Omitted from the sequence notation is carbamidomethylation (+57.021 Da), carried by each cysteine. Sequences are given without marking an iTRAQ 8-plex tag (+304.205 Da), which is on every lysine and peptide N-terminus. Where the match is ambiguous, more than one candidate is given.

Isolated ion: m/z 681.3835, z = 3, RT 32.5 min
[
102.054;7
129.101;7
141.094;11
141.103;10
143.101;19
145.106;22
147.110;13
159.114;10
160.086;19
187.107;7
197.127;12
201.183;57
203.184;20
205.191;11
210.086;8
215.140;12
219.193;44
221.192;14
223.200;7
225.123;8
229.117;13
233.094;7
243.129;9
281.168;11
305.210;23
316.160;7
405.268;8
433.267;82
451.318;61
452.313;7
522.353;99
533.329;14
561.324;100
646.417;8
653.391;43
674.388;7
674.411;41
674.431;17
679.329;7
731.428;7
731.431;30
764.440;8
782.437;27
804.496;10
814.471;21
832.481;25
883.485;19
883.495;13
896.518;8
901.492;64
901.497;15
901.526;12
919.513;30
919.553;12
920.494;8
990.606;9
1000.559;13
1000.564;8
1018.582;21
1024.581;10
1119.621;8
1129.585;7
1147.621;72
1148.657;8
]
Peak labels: [(102.054, "Imm-E"), (159.114, "int. SV-CO"), (187.107, "int. SV"), (229.117, "int. VE"), (305.210, "tag ion"), (433.267, "b1"), (451.318, "y1"), (522.353, "y2"), (533.329, "a2"), (561.324, "b2"), (646.417, "a3"), (653.391, "y3"), (674.411, "b3"), (731.431, "b4"), (782.437, "y4"), (814.471, "b5-H2O"), (832.481, "b5"), (901.497, "b6-H2O"), (919.513, "b6"), (1000.564, "b7-H2O"), (1018.582, "b7"), (1119.621, "a8"), (1147.621, "b8")]
Leading candidate: QQLGTSVELEMAK (prob. 99%)
Bonds covered: 12 of 12
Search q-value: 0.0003
From protein: Tropomodulin-3 (Tmod3, Q9JHJ0)
Order taken from the database: none

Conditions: Sample organism: Mus musculus. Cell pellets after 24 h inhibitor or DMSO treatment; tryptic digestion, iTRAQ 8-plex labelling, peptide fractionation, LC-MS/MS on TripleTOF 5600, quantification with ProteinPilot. Sample conditions: material: cultured fibroblast cells; time: 24 h treatment; medium: DMEM with 10% fetal bovine serum; mixed in run: normal NIH-3T3 and Ras-transformed NIH-3T3 cells treated with vehicle (DMSO), geldanamycin, PU-H71 or pochoxime A. The protease used was trypsin. Analysis was carried out on TripleTOF 5600.